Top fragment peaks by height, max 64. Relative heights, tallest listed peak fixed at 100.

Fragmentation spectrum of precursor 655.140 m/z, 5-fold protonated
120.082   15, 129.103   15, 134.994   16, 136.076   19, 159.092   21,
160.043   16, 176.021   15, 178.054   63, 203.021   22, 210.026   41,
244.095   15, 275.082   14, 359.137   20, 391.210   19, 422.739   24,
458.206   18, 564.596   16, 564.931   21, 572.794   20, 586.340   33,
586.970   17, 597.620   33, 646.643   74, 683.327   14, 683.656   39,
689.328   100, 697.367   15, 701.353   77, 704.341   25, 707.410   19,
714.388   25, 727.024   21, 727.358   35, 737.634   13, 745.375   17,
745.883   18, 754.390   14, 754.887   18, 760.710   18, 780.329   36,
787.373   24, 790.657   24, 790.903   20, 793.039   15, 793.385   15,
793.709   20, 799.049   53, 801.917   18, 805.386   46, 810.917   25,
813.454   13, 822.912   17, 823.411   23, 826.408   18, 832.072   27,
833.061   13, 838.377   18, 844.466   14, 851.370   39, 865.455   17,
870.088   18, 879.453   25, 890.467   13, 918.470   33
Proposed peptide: LPDERGPLEHLYSLHIPNCDKHGLYNLK, 90%
Mods: none
Elemental formula: C147H227N41O42S
Theoretical neutral mass: 3270.6608 Da
Share of listed intensity explained: 20%
Backbone bonds with an ion: 7 of 27
Observed mass: 3270.664 Da
Interpreted peaks: 129.103 [y1-H2O] | 136.076 [immonium Y] | 422.739 [y7++] | 572.794 [b10++] | 701.353 [y12++] | 707.410 [y6] | 745.375 [b13-H2O++] | 754.390 [b13++] | 754.887 [b13++ isotope] | 801.917 [b14-H2O++] | 810.917 [b14++] | 826.408 [y14++] | 844.466 [y7] | 879.453 [b15++]

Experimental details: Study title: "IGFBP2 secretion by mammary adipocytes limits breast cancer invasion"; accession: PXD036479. This sample is of Homo sapiens origin. Recorded for this sample: material: conditioned medium; extract: GFP-trap immunoprecipitation after DTBP cross-linking. For digestion, trypsin was used. These are HCD spectra acquired on Q Exactive HF.